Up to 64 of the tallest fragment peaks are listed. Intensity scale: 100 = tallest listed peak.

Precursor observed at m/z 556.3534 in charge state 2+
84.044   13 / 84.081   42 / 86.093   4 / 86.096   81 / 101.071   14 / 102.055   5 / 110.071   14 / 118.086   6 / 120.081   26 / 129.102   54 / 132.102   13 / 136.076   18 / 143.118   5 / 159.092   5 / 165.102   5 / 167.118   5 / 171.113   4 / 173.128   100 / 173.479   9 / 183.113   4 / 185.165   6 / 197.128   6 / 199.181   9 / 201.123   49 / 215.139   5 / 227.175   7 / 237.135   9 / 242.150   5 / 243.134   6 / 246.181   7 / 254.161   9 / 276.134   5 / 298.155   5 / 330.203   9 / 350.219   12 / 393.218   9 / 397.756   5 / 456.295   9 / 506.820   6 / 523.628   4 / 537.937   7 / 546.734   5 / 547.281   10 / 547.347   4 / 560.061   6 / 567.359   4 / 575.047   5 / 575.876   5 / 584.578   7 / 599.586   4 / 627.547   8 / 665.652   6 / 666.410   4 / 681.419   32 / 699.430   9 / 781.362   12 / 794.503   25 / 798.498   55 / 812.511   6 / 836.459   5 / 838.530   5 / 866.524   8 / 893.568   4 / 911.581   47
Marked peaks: y1 (118.086), y2 (246.181), y6 (798.498), y7 (911.581), y7^2+ (456.295), b2 (201.123), b5 (567.359), b7 (866.524), b2-18 (183.113), a2 (173.128), a7 (838.530), p-18^2+ (547.347), internal-PR (254.161), internal-PRIWK (681.419), Imm-K-17 (84.081), Imm-L/I (86.096), Imm-W (159.092)
Interpretation: TVLPRIWKV
Reliability: 0.99
Mods: none | Backbone bonds with an ion: 5 of 8 | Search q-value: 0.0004 | From protein: Tubulin polyglutamylase TTLL7 (TTLL7, Q6ZT98) | Taxon: Homo sapiens | Neutral mass: 1110.692 Da | Order not fixed by the main ion series: T1-V2, P4-R5, I6-W7

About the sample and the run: The sample originates from Homo sapiens. Sample conditions: run type: fraction series; strain: SK-N-MC expressing HLA-A*02:01; material: cells; health: Ewing sarcoma; treatment: interferon gamma; dose: 100 IU/mL; time: 24 h; extract: HLA class I peptides (bb7.2 immunoprecipitation); fraction: 7. Protease treatment was omitted before the peptides were measured. Fragment spectra were generated by HCD and measured on Orbitrap Fusion.